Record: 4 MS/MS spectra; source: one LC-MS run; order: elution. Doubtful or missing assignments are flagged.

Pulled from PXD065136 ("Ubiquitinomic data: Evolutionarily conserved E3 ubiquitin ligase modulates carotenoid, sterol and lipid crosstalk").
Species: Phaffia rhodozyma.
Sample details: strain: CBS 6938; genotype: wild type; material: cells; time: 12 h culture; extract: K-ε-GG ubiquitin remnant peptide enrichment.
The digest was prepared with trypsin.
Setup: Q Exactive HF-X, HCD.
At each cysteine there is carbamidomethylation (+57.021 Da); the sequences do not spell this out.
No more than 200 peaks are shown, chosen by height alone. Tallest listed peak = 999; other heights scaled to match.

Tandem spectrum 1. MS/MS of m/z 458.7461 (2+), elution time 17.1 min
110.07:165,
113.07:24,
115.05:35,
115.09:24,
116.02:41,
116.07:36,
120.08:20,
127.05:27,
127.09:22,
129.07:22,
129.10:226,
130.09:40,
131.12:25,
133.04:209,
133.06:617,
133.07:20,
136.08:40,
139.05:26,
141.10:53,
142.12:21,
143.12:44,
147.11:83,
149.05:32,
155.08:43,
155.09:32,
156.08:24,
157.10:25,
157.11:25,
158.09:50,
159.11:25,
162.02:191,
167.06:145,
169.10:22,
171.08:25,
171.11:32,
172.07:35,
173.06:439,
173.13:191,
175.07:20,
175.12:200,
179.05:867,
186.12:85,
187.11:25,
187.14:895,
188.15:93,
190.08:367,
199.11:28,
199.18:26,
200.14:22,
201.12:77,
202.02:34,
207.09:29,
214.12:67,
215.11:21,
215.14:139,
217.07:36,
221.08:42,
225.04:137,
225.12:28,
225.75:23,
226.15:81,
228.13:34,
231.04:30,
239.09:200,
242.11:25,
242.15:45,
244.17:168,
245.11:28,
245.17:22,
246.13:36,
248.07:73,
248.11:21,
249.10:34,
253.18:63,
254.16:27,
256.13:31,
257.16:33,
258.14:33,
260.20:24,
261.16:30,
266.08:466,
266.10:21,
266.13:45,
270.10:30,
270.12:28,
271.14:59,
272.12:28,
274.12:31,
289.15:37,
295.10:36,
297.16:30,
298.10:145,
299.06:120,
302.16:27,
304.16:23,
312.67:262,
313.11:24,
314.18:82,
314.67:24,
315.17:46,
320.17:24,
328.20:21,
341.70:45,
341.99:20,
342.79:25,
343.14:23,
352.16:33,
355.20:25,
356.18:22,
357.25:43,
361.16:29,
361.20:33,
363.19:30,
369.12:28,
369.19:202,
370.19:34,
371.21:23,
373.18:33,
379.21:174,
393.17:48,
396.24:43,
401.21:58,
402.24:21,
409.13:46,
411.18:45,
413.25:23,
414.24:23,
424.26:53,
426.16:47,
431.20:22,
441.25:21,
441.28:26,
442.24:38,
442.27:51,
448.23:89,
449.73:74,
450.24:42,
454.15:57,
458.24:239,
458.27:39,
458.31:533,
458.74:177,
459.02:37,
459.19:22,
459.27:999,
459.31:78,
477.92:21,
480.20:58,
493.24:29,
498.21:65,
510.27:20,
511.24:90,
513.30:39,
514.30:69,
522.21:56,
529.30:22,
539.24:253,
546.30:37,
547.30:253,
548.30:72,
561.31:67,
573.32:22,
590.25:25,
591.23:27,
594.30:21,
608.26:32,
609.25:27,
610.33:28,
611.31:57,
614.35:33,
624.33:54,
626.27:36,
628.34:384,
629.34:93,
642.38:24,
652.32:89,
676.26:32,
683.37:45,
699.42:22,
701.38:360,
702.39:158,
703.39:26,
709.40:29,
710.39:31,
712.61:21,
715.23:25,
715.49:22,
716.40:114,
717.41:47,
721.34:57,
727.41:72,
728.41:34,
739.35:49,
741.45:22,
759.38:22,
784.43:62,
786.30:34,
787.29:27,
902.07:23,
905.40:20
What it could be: {"K(gg)ASLNVGN": "99%"}
Bond coverage: 6 of 7
Protein: 60s ribosomal protein l2 l8 (A0A0F7SJP3)
Specificity: one end was not made by the enzyme
Fragment annotation: 115.05 = y(1)-H2O; 133.06 = y(1); 172.07 = y(2)-H2O; 173.06 = y(2)-NH3; 190.08 = y(2); 271.14 = y(3)-H2O; 272.12 = y(3)-NH3; 289.15 = y(3); 297.16 = b(2)-NH3; 314.18 = b(2); 314.67 = b(5)(2+); 401.21 = b(3); 458.74 = precursor(2+); 514.30 = b(4); 610.33 = b(5)-H2O; 611.31 = b(5)-NH3; 628.34 = b(5); 629.34 = b(5)+i; 699.42 = a(6); 709.40 = b(6)-H2O; 710.39 = b(6)-NH3; 727.41 = b(6); 728.41 = b(6)+i; 784.43 = b(7)

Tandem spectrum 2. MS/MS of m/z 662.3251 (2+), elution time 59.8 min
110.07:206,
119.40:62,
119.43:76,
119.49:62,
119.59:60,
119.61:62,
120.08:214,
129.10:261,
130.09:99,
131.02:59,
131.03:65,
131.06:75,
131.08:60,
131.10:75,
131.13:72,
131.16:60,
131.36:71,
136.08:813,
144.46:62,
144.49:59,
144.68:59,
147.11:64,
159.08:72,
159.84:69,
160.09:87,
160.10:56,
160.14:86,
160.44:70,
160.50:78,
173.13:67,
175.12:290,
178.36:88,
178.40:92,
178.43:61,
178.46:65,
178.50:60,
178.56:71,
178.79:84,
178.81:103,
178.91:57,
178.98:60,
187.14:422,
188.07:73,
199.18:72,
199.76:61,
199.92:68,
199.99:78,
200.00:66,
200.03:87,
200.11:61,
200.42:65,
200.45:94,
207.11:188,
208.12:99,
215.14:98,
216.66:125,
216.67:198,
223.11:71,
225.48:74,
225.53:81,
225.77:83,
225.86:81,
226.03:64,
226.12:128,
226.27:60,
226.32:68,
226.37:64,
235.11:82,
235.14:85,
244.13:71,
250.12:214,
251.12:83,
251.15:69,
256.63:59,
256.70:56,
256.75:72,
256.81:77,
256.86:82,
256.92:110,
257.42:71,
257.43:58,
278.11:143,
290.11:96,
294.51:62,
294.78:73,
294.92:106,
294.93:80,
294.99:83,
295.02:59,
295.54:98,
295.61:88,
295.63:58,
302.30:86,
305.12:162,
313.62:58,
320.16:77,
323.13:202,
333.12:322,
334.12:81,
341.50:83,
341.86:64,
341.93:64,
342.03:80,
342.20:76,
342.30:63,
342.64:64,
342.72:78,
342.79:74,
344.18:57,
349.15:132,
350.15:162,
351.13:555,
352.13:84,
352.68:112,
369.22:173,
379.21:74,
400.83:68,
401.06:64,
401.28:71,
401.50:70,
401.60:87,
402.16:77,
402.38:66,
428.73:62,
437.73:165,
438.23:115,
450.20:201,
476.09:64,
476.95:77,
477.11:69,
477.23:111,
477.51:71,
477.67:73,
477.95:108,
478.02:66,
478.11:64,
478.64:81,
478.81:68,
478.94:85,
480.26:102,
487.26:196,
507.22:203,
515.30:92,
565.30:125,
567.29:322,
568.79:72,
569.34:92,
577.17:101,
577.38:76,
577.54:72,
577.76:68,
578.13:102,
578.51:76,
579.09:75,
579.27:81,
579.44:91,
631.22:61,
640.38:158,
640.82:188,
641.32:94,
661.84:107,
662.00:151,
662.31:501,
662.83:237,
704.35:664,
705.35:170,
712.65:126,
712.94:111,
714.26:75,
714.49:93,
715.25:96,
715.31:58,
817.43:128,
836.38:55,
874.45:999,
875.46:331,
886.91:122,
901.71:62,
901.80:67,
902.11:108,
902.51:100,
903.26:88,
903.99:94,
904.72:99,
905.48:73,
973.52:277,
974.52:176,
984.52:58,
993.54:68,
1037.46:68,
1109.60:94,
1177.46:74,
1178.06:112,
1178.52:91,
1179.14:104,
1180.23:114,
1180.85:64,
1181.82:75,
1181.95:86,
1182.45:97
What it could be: {"(carb)-GSYVGIHSTGFR": "85%"}
Bond coverage: 9 of 11
Protein: ATP-dependent RNA helicase SUB2 (A0A0F7SJF6)
Fragment annotation: 110.07 = immonium H; 120.08 = immonium F; 131.08 = int(TG-CO); 136.08 = immonium Y; 159.08 = int(TG); 175.12 = y(1); 188.07 = b(2); 251.15 = int(IH); 320.16 = int(YVG); 323.13 = a(3); 333.12 = b(3)-H2O; 334.12 = b(3)-H2O+i; 351.13 = b(3); 352.13 = b(3)+i; 352.68 = y(6)(2+); 379.21 = y(3); 428.73 = y(8)-H2O(2+); 437.73 = y(8)(2+); 438.23 = y(8)(2+)+i; 450.20 = b(4); 480.26 = y(4); 487.26 = y(9)(2+); 507.22 = b(5); 567.29 = y(5); 568.79 = y(10)(2+); 704.35 = y(6); 705.35 = y(6)+i; 817.43 = y(7); 874.45 = y(8); 875.46 = y(8)+i; 973.52 = y(9); 974.52 = y(9)+i

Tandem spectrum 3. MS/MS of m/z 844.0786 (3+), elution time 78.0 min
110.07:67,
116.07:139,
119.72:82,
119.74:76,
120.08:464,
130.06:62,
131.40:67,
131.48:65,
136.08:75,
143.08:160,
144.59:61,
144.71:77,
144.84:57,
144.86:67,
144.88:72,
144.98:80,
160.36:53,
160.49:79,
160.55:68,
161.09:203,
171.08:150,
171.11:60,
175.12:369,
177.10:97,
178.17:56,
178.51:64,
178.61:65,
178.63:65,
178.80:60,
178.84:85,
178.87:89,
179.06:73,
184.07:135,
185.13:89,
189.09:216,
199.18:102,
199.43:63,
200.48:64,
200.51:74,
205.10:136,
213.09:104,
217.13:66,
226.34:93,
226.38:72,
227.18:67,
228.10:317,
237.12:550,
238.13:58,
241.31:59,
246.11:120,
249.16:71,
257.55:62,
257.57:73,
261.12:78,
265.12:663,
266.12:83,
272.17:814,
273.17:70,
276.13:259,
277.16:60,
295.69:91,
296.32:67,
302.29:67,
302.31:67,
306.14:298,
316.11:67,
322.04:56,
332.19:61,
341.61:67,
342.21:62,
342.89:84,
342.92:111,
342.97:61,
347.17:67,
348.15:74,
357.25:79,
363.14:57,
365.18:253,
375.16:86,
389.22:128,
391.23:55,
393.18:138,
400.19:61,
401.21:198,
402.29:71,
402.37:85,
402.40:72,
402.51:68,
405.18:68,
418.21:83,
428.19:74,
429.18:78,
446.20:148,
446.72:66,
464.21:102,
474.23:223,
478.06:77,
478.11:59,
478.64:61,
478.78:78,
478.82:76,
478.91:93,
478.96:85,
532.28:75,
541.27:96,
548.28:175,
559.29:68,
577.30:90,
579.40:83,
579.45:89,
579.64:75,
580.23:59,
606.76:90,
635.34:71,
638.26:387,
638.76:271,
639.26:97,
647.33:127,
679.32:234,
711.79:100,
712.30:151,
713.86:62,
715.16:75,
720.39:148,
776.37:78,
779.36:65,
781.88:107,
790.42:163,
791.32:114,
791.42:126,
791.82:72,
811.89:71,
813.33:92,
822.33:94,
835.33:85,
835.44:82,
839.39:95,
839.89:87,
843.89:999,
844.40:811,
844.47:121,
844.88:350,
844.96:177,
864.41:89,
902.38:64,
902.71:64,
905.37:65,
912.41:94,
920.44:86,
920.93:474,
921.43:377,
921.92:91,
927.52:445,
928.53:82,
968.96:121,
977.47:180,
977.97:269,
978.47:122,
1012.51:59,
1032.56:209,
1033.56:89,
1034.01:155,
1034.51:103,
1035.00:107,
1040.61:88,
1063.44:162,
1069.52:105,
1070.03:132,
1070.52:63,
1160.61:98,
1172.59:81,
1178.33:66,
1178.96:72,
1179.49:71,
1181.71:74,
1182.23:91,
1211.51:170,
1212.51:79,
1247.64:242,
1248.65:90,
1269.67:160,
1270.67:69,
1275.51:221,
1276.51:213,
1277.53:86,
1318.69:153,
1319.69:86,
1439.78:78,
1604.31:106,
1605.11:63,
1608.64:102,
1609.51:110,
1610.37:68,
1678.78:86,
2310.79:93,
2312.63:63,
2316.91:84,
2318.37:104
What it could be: none found

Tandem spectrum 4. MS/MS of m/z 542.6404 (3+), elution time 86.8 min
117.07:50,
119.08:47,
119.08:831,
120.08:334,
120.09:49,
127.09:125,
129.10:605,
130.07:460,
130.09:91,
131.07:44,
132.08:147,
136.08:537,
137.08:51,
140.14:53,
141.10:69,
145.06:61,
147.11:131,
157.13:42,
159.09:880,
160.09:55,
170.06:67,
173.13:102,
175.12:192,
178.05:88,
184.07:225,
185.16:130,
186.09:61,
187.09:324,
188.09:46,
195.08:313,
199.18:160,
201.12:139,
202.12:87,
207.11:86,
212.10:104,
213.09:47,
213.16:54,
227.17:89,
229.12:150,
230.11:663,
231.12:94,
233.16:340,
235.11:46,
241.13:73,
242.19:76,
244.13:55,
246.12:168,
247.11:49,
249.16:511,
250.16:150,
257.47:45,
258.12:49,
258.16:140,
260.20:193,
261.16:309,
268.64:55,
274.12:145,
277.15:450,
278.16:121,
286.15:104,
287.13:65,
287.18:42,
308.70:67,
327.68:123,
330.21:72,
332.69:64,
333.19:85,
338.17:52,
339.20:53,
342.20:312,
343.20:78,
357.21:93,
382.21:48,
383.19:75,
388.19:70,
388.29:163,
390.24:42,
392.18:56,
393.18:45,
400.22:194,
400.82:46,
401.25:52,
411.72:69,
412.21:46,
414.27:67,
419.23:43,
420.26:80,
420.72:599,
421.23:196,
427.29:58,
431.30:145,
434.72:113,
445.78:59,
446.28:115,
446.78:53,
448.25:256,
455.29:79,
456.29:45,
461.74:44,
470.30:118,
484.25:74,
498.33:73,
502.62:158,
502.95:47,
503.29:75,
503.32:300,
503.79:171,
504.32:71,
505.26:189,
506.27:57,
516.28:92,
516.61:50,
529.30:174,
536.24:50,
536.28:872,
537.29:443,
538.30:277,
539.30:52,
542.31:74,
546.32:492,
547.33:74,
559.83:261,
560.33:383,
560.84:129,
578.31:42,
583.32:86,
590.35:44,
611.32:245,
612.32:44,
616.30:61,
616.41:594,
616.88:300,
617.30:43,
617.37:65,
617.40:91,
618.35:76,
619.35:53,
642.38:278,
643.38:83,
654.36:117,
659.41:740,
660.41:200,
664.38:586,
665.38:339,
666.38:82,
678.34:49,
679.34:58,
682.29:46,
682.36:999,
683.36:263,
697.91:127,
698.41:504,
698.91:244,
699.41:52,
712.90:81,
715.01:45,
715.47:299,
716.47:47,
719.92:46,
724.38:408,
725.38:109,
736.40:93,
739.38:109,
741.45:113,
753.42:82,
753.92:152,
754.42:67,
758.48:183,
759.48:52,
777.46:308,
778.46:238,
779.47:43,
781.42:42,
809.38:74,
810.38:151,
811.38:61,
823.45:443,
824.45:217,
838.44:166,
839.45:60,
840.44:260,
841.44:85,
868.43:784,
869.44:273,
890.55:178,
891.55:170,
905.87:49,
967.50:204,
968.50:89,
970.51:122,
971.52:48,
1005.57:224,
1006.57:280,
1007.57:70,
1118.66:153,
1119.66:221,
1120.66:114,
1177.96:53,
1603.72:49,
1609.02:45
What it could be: {"TQYLLDLIKPYTR selected as M+2": "90%"}
Bond coverage: 9 of 12
Protein: COP9 signalosome complex subunit 2 (A0A0F7SEI1)
Fragment annotation: 136.08 = immonium Y; 137.08 = immonium Y+i; 175.12 = y(1); 202.12 = a(2); 212.10 = b(2)-H2O; 213.09 = b(2)-NH3; 230.11 = b(2); 231.12 = b(2)+i; 268.64 = y(4)(2+); 332.69 = y(5)(2+); 333.19 = y(5)(2+)+i; 393.18 = b(3); 445.78 = y(7)(2+); 446.28 = y(7)(2+)+i; 446.78 = y(7)(2+)+2i; 503.29 = y(8)(2+); 503.79 = y(8)(2+)+i; 536.28 = y(4); 537.29 = y(4)+i; 559.83 = y(9)(2+); 560.33 = y(9)(2+)+i; 560.84 = y(9)(2+)+2i; 664.38 = y(5); 665.38 = y(5)+i; 666.38 = y(5)+2i; 697.91 = y(11)(2+); 698.41 = y(11)(2+)+i; 698.91 = y(11)(2+)+2i; 699.41 = y(11)(2+)+3i; 753.42 = y(12)-NH3(2+); 753.92 = y(12)-NH3(2+)+i; 754.42 = y(12)-NH3(2+)+2i; 777.46 = y(6); 778.46 = y(6)+i; 779.47 = y(6)+2i; 890.55 = y(7); 891.55 = y(7)+i; 1005.57 = y(8); 1006.57 = y(8)+i; 1007.57 = y(8)+2i; 1118.66 = y(9); 1119.66 = y(9)+i; 1120.66 = y(9)+2i